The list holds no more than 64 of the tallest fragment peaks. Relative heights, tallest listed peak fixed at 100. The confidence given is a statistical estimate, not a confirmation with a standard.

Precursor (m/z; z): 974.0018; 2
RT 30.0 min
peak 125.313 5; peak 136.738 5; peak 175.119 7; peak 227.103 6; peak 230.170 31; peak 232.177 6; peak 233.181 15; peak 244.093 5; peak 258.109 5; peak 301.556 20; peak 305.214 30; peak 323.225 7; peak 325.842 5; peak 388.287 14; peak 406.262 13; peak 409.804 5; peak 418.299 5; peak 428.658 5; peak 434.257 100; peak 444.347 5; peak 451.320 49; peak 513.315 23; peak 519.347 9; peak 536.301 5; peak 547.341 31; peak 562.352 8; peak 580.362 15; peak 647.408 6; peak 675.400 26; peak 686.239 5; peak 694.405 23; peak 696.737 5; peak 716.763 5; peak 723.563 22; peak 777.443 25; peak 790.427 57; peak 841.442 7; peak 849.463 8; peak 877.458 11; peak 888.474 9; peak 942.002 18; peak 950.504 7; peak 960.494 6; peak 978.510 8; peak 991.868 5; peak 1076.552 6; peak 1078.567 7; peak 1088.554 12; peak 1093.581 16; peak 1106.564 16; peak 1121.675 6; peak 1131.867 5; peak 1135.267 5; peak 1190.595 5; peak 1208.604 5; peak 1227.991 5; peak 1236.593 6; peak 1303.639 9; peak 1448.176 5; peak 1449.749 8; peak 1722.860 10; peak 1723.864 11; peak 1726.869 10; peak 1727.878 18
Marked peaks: 451.320 -> y1 +K[+304.2071]; 580.362 -> y2 +E; 694.405 -> y3 +N; 841.442 -> y4 +M[+15.9949]; 434.257 -> b1 +[+304.2071]-E; 547.341 -> b2 +L; 675.400 -> b3 +Q; 790.427 -> b4 +D; 877.458 -> b5 +S; 978.510 -> b6 +T; 1106.564 -> b7 +Q; 562.352 -> y2-H2O; 777.443 -> y4-CH4SO; 1093.581 -> y7-CH4SO; 1208.604 -> y8-CH4SO; 1449.749 -> y10-CH4SO; 960.494 -> b6-H2O; 1088.554 -> b7-H2O; 1303.639 -> b9-CH4SO; 406.262 -> a1; 519.347 -> a2; 647.408 -> a3; 849.463 -> a5; 1078.567 -> a7; 942.002 -> precursor-CH4SO^2; 244.093 -> int QD; 305.214 -> tag ion
Likeliest peptide: [+304.2071]-ELQDSTQM[+15.9949]NEK[+304.2071], probability 0.99
Modifications: a TMTpro tag on the N-terminus, oxidation on M8 and a TMTpro tag on K11; Monoisotopic mass: 1945.9912 Da; Precursor error: -1.1 ppm; Intensity explained: 62%; Bonds covered: 10 of 10; Observed mass: 1945.989 Da; Residues whose order the peaks leave open: none

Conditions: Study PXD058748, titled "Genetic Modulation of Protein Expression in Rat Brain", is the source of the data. This sample is of Rattus norvegicus origin. Sample conditions: material: whole brain. The peptides result from digestion with trypsin. Instrument: Orbitrap Fusion (fragmentation by HCD).